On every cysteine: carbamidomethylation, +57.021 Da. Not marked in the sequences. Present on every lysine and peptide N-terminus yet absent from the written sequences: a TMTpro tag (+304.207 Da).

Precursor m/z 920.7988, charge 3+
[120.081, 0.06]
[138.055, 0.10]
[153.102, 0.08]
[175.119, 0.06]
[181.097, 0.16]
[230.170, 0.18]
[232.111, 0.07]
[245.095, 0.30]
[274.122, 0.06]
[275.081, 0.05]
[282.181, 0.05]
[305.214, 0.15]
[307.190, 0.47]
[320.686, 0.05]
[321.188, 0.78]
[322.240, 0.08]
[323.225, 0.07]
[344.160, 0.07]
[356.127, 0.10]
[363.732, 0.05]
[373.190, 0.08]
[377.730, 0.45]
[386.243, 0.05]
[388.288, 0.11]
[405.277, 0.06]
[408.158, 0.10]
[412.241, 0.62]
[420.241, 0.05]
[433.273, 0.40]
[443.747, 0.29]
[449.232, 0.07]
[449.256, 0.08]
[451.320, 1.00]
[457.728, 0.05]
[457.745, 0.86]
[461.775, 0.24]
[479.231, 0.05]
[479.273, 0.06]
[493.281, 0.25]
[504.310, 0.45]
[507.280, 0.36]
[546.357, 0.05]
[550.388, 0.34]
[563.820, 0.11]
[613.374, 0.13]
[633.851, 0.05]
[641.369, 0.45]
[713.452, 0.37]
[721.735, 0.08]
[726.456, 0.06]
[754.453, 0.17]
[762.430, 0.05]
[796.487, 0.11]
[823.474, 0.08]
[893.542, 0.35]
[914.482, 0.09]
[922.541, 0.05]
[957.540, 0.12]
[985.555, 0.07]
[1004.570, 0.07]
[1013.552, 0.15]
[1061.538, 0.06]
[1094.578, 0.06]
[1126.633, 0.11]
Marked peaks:
y1 451.320
b5(2+) 457.745
b3(2+) 321.188
b2 504.310
b3 641.369
b4(2+) 377.730
b1 433.273
y3 713.452
b6(2+) 507.280
y5-CH4SO 893.542
y2 550.388
PM(+15.99) internal 245.095
b4 754.453
whole tag 305.214
b6 1013.552
a3 613.374
y5 957.540
b7(2+) 563.820
y4-CH4SO 796.487
b7 1126.633
PM(+15.99)Y internal 408.158
b5 914.482
LCV internal 373.190
a6 985.555
b5-NH3(2+) 449.232
y5(2+) 479.273
a4 726.456
a1 405.277
LC internal 274.122
NC internal 275.081
b9-H2O(2+) 633.851
Proposed sequence: QAHLCVLASNCDEPM(+15.99)YVK as its M+1 isotope
Assignment confidence: 70%
Not ruled out: QAHLCVLASDCDEPM(+15.99)YVK (prob. 20%)
The fragments do not clearly separate these candidates.
Observed mass: 2759.375 Da (M+1 peak)

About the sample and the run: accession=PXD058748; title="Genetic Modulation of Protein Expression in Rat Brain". Sample organism: Rattus norvegicus. Conditions of this sample: material: whole brain. Enzymatic digestion was performed using trypsin. Acquisition details: instrument Orbitrap Fusion, fragmentation HCD.